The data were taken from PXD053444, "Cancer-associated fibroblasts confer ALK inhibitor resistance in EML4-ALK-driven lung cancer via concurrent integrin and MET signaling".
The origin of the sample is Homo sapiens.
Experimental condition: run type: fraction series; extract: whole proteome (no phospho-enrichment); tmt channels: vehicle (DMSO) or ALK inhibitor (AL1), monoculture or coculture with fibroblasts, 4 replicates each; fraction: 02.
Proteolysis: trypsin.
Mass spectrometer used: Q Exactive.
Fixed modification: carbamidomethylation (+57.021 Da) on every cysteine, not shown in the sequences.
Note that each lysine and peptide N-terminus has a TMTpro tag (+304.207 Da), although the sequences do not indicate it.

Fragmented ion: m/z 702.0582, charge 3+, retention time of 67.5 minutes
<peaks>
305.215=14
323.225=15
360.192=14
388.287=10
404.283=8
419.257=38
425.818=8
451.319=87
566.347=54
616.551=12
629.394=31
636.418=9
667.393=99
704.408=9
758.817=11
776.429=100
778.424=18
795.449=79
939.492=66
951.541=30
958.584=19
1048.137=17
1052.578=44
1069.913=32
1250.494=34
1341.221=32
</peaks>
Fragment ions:
- tag ion, 305.215
- b1, 419.257
- y1, 451.319
- y2, 566.347
- b3, 629.394
- y3, 667.393
- b4, 776.429
- y4-NH3, 778.424
- y4, 795.449
- b5, 939.492
- y6, 951.541
- b6, 1052.578
Match: NPLM[Oxidation]YLTGVQTDK [confident]
Theoretical neutral mass: 2103.1531 Da
Mass error: -0.2 ppm
Intensity explained: 74%
Backbone bonds with an ion: 10 of 12
Source protein: Integrin alpha-2 (ITGA2, P17301)
Location: 1001-1013
Species: Homo sapiens
Observed mass: 2103.153 Da
Order taken from the database: P2-L3, G8-V9